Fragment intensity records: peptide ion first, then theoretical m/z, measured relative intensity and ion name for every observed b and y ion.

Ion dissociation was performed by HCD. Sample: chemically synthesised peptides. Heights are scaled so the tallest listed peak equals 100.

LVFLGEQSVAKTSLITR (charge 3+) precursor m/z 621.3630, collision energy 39
175.119 22 y(1)
213.160 72 b(2)
276.167 10 y(2)
360.228 14 b(3)
389.251 8 y(3)
409.758 4 y(7)++
445.277 3 y(8)++
494.811 2 y(9)++
502.335 8 y(4)
538.327 8 y(10)++
589.367 24 y(5)
602.356 9 y(11)++
666.878 5 y(12)++
690.414 58 y(6)
695.388 35 y(13)++
751.930 14 y(14)++
818.509 48 y(7)
825.465 11 y(15)++
889.547 100 y(8)
988.615 33 y(9)
1075.647 53 y(10)
1203.706 17 y(11)
1332.748 3 y(12)
1389.770 17 y(13)

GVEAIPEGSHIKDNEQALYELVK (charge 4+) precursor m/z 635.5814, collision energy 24
147.113 2 y(1)
157.097 27 b(2)
286.140 6 b(3)
357.177 8 b(4)
470.261 3 b(5)
651.371 3 y(5)
684.673 1 b(19)+++
690.688 100 y(18)+++
725.383 1 y(12)++
728.383 18 y(19)+++
752.062 12 y(20)+++
764.455 3 y(6)
765.381 2 b(21)+++
795.076 30 y(21)+++
835.492 3 y(7)
850.454 1 y(14)++
922.481 3 y(16)++
1035.529 28 y(18)++

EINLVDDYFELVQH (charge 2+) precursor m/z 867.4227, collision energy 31
156.077 31 y(1)
243.134 22 b(2)
284.135 25 y(2)
357.177 100 b(3)
383.204 43 y(3)
470.261 33 b(4)
496.288 26 y(4)
625.330 18 y(5)
772.399 17 y(6)
935.462 16 y(7)
1050.489 21 y(8)
1165.516 72 y(9)
1264.584 38 y(10)

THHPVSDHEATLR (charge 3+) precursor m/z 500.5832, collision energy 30
175.119 7 y(1)
239.114 72 b(2)
288.203 1 y(2)
363.698 13 y(6)++
376.173 32 b(3)
387.680 2 b(7)++
389.251 4 y(3)
421.212 13 y(7)++
456.210 6 b(8)++
460.288 20 y(4)
464.728 17 y(8)++
514.262 7 y(9)++
520.731 5 b(9)++
562.788 100 y(10)++
589.330 21 y(5)
631.318 57 y(11)++
726.389 8 y(6)
774.353 5 b(7)
841.416 3 y(7)
911.412 1 b(8)
928.448 17 y(8)
1027.517 7 y(9)
1124.569 5 y(10)